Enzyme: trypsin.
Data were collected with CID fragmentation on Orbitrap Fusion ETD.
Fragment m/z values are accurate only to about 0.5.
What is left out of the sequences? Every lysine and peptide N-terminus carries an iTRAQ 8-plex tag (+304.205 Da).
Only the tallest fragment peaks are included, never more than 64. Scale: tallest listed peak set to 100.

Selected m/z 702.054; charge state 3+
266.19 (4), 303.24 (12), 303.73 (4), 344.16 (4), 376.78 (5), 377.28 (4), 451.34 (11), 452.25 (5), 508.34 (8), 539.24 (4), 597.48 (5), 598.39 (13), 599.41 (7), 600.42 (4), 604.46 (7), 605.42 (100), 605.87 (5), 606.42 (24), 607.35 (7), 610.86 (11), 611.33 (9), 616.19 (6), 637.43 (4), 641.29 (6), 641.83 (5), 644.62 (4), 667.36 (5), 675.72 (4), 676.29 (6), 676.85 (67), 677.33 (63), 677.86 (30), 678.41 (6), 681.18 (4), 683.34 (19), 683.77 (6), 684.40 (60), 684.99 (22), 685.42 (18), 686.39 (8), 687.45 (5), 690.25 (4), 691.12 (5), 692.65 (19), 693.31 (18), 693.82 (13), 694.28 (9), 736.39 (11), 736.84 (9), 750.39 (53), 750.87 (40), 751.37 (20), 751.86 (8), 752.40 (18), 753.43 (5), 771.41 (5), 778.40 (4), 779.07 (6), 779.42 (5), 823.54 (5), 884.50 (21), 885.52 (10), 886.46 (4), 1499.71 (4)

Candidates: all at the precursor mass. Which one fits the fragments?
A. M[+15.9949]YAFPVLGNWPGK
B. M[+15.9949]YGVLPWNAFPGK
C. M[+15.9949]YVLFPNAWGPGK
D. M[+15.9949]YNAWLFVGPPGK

Which one? B, M[+15.9949]YGVLPWNAFPGK. Series b and y, matched ions: 7 for A, 13 for B, 6 for C and 6 for D.

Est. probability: 0.99
Ion assignments:
y1	451.34
y2	508.34
y3	605.42
y3 2+	303.24
y4 2+	376.78
y5	823.54
y8 2+	610.86
y9 2+	667.36
b4	771.41
b5	884.50
b8 2+	641.29
b9 2+	676.85
b10	1499.71
b10 2+	750.39
b5 13C	885.52